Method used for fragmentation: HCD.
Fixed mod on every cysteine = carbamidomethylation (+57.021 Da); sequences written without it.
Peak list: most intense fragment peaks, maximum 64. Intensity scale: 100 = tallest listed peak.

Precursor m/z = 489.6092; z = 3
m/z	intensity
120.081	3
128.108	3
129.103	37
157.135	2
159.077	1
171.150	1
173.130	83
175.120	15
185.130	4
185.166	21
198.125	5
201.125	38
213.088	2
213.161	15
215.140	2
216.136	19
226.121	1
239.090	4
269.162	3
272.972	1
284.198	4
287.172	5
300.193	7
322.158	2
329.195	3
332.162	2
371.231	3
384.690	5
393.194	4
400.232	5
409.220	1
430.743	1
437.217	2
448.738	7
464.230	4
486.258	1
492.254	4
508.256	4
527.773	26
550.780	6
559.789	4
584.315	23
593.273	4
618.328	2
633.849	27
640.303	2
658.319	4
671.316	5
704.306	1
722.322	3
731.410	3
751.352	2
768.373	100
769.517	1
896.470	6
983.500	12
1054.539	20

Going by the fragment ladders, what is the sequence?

Precursor m/z 489.6092, charge 3+, neutral mass 1465.806 Da.

y-ion series, C-terminus onward, starting at 19.018 (water plus a proton):
y1 175.120: +156.102 = R
y3 437.217: +262.097 = a gap that may be D + F, or M + M (this step gives no order)
y4 508.256: +71.039 = A
y5 671.316: +163.060 = Y
y6 768.373: +97.057 = P
y7 896.470: +128.097 = K
y8 983.500: +87.030 = S
y9 1054.539: +71.039 = A
Last y ion to MH+: 412.27 = a gap (residues unknown)

b series, reading in from the N-terminus, initial value a proton (1.007):
b2 201.125: +200.118 = a gap that may be L/I + S, or T + V (this step gives no order)
b3 300.193: +99.068 = V

b 300.193 plus y 1054.539 differs from the neutral mass plus two protons by 113.09 = L/I

Combined: <200.118>VLASKPYA<262.097>R. These steps give only the mass of each gap. L = Leu or Ile.

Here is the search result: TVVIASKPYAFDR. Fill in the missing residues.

200.118 = TV (calculated 200.116)
262.097 = FD (calculated 262.095)
Total: 1465.793 Da calculated, 1465.806 Da from the precursor.

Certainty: near certain
What each peak is: 120.08 -> immonium F, 157.14 -> int IA-CO, 159.08 -> int AS, 173.13 -> a2, 175.12 -> y1, 185.13 -> int IA, 185.17 -> int VI-CO, 198.13 -> int SK-H2O, 201.13 -> b2, 213.16 -> int VI, 216.14 -> int SK, 269.16 -> int ASK-H2O, 284.20 -> int VIA, 287.17 -> int ASK, 300.19 -> b3, 332.16 -> int PYA, 371.23 -> int VIAS, 384.69 -> y6 2+, 437.22 -> y3, 448.74 -> y7 2+, 492.25 -> y8 2+, 508.26 -> y4, 527.77 -> y9 2+, 584.32 -> y10 2+, 633.85 -> y11 2+, 671.32 -> y5, 751.35 -> y6-NH3, 768.37 -> y6, 896.47 -> y7, 983.50 -> y8, 1054.54 -> y9